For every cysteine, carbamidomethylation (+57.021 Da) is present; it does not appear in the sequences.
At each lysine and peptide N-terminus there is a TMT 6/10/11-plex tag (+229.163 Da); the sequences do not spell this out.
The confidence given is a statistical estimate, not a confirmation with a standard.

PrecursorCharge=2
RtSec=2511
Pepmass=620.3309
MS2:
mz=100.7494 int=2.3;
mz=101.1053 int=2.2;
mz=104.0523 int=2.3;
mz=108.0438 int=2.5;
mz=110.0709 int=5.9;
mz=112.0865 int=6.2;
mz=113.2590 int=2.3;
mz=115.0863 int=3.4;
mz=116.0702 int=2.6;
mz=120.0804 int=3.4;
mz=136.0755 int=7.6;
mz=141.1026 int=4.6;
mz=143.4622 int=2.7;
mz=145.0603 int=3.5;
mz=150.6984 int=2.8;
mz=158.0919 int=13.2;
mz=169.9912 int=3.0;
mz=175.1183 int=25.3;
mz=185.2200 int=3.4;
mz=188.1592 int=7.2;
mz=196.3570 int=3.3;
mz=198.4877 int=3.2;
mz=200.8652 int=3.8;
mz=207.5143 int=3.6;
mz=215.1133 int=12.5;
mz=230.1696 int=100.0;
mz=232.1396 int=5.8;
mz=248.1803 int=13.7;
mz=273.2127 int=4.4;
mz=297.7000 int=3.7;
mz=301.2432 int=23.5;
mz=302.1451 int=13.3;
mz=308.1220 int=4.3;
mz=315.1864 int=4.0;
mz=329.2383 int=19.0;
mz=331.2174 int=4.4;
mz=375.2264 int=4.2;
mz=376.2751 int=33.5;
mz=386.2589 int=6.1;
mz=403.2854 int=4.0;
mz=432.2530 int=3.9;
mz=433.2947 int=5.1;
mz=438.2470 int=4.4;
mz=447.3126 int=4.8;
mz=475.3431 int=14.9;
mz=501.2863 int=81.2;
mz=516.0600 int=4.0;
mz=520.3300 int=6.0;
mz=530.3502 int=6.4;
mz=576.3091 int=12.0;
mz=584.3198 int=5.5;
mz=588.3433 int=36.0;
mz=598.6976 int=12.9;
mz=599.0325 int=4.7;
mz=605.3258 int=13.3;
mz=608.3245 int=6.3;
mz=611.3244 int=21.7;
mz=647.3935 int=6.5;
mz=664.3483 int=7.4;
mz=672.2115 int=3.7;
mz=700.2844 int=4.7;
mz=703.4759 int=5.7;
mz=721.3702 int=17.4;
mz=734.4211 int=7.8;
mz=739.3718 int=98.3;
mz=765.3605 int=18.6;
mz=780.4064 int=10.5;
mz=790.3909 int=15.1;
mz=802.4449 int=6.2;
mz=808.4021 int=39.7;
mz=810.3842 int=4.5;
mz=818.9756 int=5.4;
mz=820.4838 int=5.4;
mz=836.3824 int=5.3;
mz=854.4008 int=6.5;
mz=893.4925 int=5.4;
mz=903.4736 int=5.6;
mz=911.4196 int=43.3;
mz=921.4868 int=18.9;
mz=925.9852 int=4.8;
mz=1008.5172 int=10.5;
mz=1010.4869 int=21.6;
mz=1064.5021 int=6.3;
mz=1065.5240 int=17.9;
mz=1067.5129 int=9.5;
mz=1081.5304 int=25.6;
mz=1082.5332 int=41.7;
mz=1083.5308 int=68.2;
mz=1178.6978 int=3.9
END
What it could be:
  VGDYGSLSGR (99%)
Mass error: +1.2 ppm
Share of listed intensity explained: 55%
Bonds covered: 9 of 9
Protein: cathepsin X (CTSZ, A0ABI7WAP7)
Position in protein: 162-171
Species: Felis catus
Observed mass: 1238.647 Da
Interpreted peaks: 112.0865 -> Imm-R-NH3; 136.0755 -> Imm-Y; 145.0603 -> int. GS; 158.0919 -> y1-NH3; 175.1183 -> y1; 215.1133 -> y2-NH3; 230.1696 -> intact tag; 232.1396 -> y2; 301.2432 -> a1; 302.1451 -> y3-NH3; 308.1220 -> int. YGS; 329.2383 -> b1; 386.2589 -> b2; 432.2530 -> y4; 501.2863 -> b3; 576.3091 -> y6; 611.3244 -> precursor-H2O(2+); 664.3483 -> b4; 721.3702 -> b5; 739.3718 -> y7; 780.4064 -> a6; 790.3909 -> b6-H2O; 808.4021 -> b6; 836.3824 -> y8-H2O; 854.4008 -> y8; 893.4925 -> a7; 903.4736 -> b7-H2O; 911.4196 -> y9; 921.4868 -> b7; 1008.5172 -> b8

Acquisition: Biological source: Felis catus. The enzyme used for digestion was trypsin. Spectra were acquired on Orbitrap Fusion Lumos.